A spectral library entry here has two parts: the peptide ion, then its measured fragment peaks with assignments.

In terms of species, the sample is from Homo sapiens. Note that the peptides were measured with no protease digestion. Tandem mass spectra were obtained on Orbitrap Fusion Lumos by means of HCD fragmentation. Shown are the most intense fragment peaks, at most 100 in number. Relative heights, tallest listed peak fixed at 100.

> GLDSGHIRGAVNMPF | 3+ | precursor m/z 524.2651
110.071[1] [imm. H],
120.081[5] [imm. F],
129.102[1],
132.102[2],
136.076[2],
143.118[8] [a2],
166.086[6] [y1],
171.113[3] [b2],
182.081[1],
188.070[2],
216.098[1],
217.133[1],
221.129[2],
227.175[1],
243.134[2],
253.118[2],
263.139[62] [y2],
286.139[2] [b3],
370.109[1],
374.714[1],
394.180[1] [y3],
397.142[2],
405.648[2],
406.146[3],
419.153[1],
419.648[1],
428.158[2],
446.741[4],
447.237[4] [b9^2],
468.754[5],
482.752[11] [b10^2],
495.354[1],
498.279[2],
501.759[2],
504.254[7],
512.261[1],
514.793[3],
515.295[4],
518.289[3],
532.286[17] [b11^2],
539.259[1] [a6],
551.292[1],
560.803[1],
566.798[4],
567.252[2] [b6],
569.774[2],
571.788[1],
575.310[6],
580.305[3] [b12-18^2],
580.797[3] [b12-17^2],
589.307[100] [b12^2],
598.285[2],
602.315[9],
608.316[3],
611.364[2],
616.828[10],
640.829[4],
646.317[3] [b13-17^2],
654.828[19] [b13^2],
680.332[1] [b7],
748.427[1],
805.443[2],
836.433[1] [b8],
843.456[1],
892.476[3],
916.502[1],
936.493[1],
964.495[3] [b10],
1007.501[4],
1023.512[1],
1024.520[1],
1063.566[4] [b11],
1138.538[3],
1149.612[1] [a12],
1177.607[18] [b12]
Confidence in the match: 99%

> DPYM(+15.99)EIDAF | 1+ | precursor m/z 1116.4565
110.071[4],
111.630[3],
112.050[5],
120.081[8] [imm. F],
126.055[9],
127.087[4],
129.102[7],
129.497[4],
133.051[4],
136.062[5],
136.076[51] [imm. Y],
138.055[34],
139.745[4],
151.324[5],
152.057[8],
167.033[6],
168.065[11],
178.217[22],
180.533[5],
181.238[4],
181.921[5],
185.092[19] [a2],
186.076[6],
196.061[12],
204.087[22],
213.087[26] [b2],
229.118[7],
230.081[15],
233.128[17],
245.754[5],
247.107[11],
249.090[11],
259.075[8],
261.123[18],
274.092[11],
277.085[48],
278.149[5],
294.850[6],
295.096[6],
311.106[33],
326.171[6],
340.150[8],
341.113[11],
344.161[9],
358.139[40],
376.150[83] [b3],
390.170[26] [int M(+15.99)EI],
392.112[11],
408.158[36] [int PYM(+15.99)],
413.184[7],
431.192[8],
440.149[32] [int YM(+15.99)E],
441.200[9],
449.850[5],
459.188[38] [b4-64],
473.203[8],
495.191[9] [a4],
498.099[6],
505.201[24],
506.158[10],
509.206[10],
523.186[100] [b4],
537.203[42] [int PYM(+15.99)E],
553.233[10] [int YM(+15.99)EI],
570.217[7],
586.287[6],
588.233[29] [b5-64],
591.247[6],
604.264[11],
617.192[8],
624.234[18] [a5],
634.220[7] [b5-18],
650.285[12] [int PYM(+15.99)EI],
652.228[96] [b5],
673.314[9],
701.316[23] [b6-64],
720.295[6],
737.315[12] [a6],
765.311[23] [b6],
798.330[7],
816.343[14] [b7-64],
832.027[6],
844.615[5],
880.339[13] [b7],
951.370[7] [b8],
1122.805[6]
Confidence in the match: 99%

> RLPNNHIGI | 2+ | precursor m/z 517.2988
110.071[22] [imm. H],
120.081[2],
129.102[4],
132.102[2] [y1],
136.076[2],
143.118[2],
157.108[1],
171.113[3] [y2-18],
189.123[4] [y2],
219.149[1],
223.155[1] [int HI-28],
231.170[1],
242.197[1] [a2],
251.150[2] [int HI],
270.192[4] [b2],
279.143[1],
298.168[1] [b5^2],
302.208[5] [y3],
328.676[2],
343.696[2],
344.188[12],
352.701[80],
358.185[7] [b6-17^2],
366.698[100] [b6^2],
400.730[2],
402.194[2],
409.243[10],
414.727[2] [b7-17^2],
423.241[20] [b7^2],
439.267[2] [y4],
443.238[3] [b8-17^2],
451.751[20] [b8^2],
452.748[1],
460.756[6],
481.288[4] [b4],
485.278[2],
494.294[2],
494.794[2],
498.314[2],
499.780[2],
508.293[5] [prec-18^2],
508.787[7] [prec-17^2],
557.279[4],
567.336[4] [a5],
576.289[1] [int PNNHI],
578.306[2] [b5-17],
595.331[49] [b5],
613.343[4],
628.352[1],
656.348[6],
687.369[1],
704.395[9] [a6],
715.363[10] [b6-17],
732.390[64] [b6],
755.362[2],
755.864[2],
764.405[3] [y7],
788.413[2],
803.384[6],
817.481[1] [a7],
845.473[1] [b7],
902.455[1],
920.499[1]
Confidence in the match: 99%

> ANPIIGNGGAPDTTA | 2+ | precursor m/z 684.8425
120.081[19],
127.087[14],
129.102[62],
143.118[31],
155.082[17],
157.097[14],
169.060[12] [b2-17],
171.076[23],
171.113[20],
173.092[9] [y2-18],
183.149[39],
185.092[8],
186.087[39] [b2],
186.124[8],
187.108[10],
191.103[25] [y2],
193.097[8],
203.103[11],
203.139[14],
211.144[26],
213.087[17],
226.119[8] [int GAP],
228.134[10],
229.118[33],
254.150[16],
255.145[8] [a3],
260.161[9],
282.145[9],
283.140[44] [b3],
284.186[12],
285.155[14] [int IGN],
286.141[15],
292.150[8] [y3],
296.124[20] [int PDT-18],
299.171[23],
314.134[24] [int PDT],
324.228[16] [int PII],
340.125[14],
341.244[8],
342.177[10] [int IGNG],
353.218[17],
368.229[37] [a4],
370.208[17],
379.161[7],
388.218[18],
396.224[51] [b4],
397.172[10],
410.240[10],
415.183[8] [int PDTT],
429.090[10],
438.235[13],
441.739[7],
455.263[11],
468.209[13],
471.257[19],
473.237[9],
477.275[11],
485.201[9],
485.287[12],
486.220[26] [y5-18],
492.281[10] [b5-17],
504.230[100] [y5],
505.768[8],
509.308[13] [b5],
541.255[8],
572.305[13],
574.291[8],
574.803[12],
583.812[25],
626.358[8],
629.325[17],
640.357[7],
641.368[9],
657.404[42],
663.345[9] [b7-17],
669.359[17],
680.376[16] [b7],
686.855[8],
726.380[14],
740.430[7],
753.316[7],
777.388[8] [b9-17],
794.413[8] [b9],
797.457[16],
823.408[10],
825.448[61],
848.428[12] [b10-17],
860.373[15] [y10],
865.453[16] [b10],
882.470[41],
886.409[11],
953.530[10],
963.529[8],
973.459[9] [y11],
981.538[59],
1010.529[10],
1067.545[8],
1109.593[33],
1149.596[9],
1166.617[55]
Confidence in the match: 99%

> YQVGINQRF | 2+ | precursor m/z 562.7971
110.071[3],
120.081[3] [imm. F],
129.102[5],
130.050[1],
136.076[49] [imm. Y],
141.102[2],
143.118[1],
147.044[3],
147.113[2],
148.060[3],
156.076[2],
157.134[5],
165.055[3],
166.086[2] [y1],
169.097[1],
171.076[1],
181.061[2],
181.097[25],
182.081[10],
183.113[1],
185.128[5],
200.139[2] [int QV-28],
201.123[2],
204.134[2],
228.134[1] [int QV],
229.118[1],
256.166[2],
258.076[2],
264.134[3] [a2],
275.102[11] [b2-17],
292.129[45] [b2],
295.165[2],
300.119[2],
318.129[2],
322.187[1] [y2],
353.219[2],
387.224[1],
391.197[4] [b3],
417.234[1] [y7^2],
435.750[18],
448.220[2] [b4],
450.245[3] [y3],
458.289[2],
466.715[3],
472.258[6],
516.751[1],
527.289[1],
533.309[1],
545.276[3],
545.776[3],
547.261[2] [y4-17],
554.793[1],
587.328[3],
651.365[1],
655.291[1],
655.798[2],
668.386[2],
677.372[6] [y5],
682.281[1],
686.393[3],
702.385[1],
708.343[1],
712.815[2],
717.367[1] [y6-17],
734.394[66] [y6],
753.398[1],
773.440[11],
778.420[1],
779.423[3],
816.439[2] [y7-17],
821.426[2],
826.411[2],
830.482[5],
833.463[100] [y7],
844.422[1],
866.448[1],
870.494[11],
920.497[1],
926.473[2],
941.530[6],
943.576[3],
944.492[12] [y8-17],
961.522[4] [y8],
997.513[1]
Confidence in the match: 99%

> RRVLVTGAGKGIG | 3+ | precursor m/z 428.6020
110.071[3],
120.081[28],
129.102[36],
130.086[2],
136.076[10],
141.102[7],
143.118[33],
149.045[6],
157.097[3],
157.108[2] [b2^2],
166.086[4],
167.055[4],
169.097[2],
171.113[10] [y2-18],
178.216[2],
185.092[3],
185.165[10],
186.124[10],
189.087[2],
189.124[8] [y2],
192.646[2],
201.124[2],
208.953[3],
213.160[3],
225.043[2],
226.119[2],
226.155[3],
249.187[2],
254.113[10],
283.144[5],
298.722[4],
341.018[19],
341.557[4],
359.028[70],
359.893[38],
363.243[2] [b6^2],
365.896[26],
371.204[3],
371.677[3],
374.237[3] [y4],
388.257[4],
388.584[6],
391.752[5] [b7^2],
394.259[100],
394.623[2],
395.254[3] [b3-17],
403.591[12],
408.219[2],
409.929[3],
413.274[8] [int VLVT],
414.246[3],
416.923[3],
418.204[6],
422.598[5] [prec-18^3],
422.932[5] [prec-18^3 M+1],
437.225[5],
440.177[3],
441.785[8],
455.783[28] [b9^2],
464.296[49],
469.733[2],
486.760[8],
492.779[4],
497.819[2],
508.335[9] [b4-17],
509.812[3],
510.824[4] [b10-18^2],
511.319[5] [b10-17^2],
511.830[5],
514.301[2],
517.340[3],
518.757[7],
519.830[87] [b10^2],
525.830[2],
526.345[7],
530.822[6],
534.343[15],
539.336[33] [b11-18^2],
548.341[57] [b11^2],
549.226[2],
559.319[4] [y7],
559.780[3],
561.361[2],
568.291[19],
585.336[2],
604.268[5],
607.404[7] [b5-17],
643.352[2],
660.367[3] [y8],
670.357[3],
726.377[3],
744.395[2],
765.471[4] [b7-17],
813.407[2],
816.452[2],
836.509[3] [b8-17],
837.512[3],
893.532[7] [b9-17],
910.554[4] [b9],
927.581[4]
Confidence in the match: 99%